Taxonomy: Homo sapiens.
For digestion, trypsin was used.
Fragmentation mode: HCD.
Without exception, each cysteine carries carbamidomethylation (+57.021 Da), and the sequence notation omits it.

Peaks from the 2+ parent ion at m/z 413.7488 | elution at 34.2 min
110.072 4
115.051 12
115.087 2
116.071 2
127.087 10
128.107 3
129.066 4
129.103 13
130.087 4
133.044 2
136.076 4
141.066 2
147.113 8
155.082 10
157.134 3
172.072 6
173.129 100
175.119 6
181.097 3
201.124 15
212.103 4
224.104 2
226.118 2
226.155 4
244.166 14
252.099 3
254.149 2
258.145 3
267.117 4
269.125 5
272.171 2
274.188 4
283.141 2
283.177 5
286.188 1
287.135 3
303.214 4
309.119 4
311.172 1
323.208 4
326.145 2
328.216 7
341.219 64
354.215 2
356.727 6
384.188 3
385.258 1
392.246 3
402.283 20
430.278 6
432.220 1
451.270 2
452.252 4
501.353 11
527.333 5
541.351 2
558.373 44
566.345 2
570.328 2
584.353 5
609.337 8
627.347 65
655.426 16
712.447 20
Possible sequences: {"(carb)-AGPGVVRK": "high"}
Chemical formula: C35H63N13O10
Precursor error: +1.2 ppm
Share of listed intensity explained: 32%
Protein match: Microtubule-associated protein RP/EB family member 1 (MAPRE1, Q15691)
Identified fragments:
  115.051 b1
  129.103 y1-18
  130.087 y1-17
  147.113 y1
  172.072 b2
  212.103 GPG internal
  254.149 PGV internal
  269.125 b3
  286.188 y2-17
  303.214 y2
  311.172 GPGV internal
  326.145 b4
  328.216 y6^2
  356.727 y7^2
  385.258 y3-17
  402.283 y3
  501.353 y4
  541.351 y5-17
  558.373 y5
  655.426 y6
  712.447 y7
Probably mixed in: SLGTQPPK, 2+, precursor 414.24. Ions: b2 201.124, y2 244.166, b3 258.145, y3 341.219, y5 570.328, y6 627.347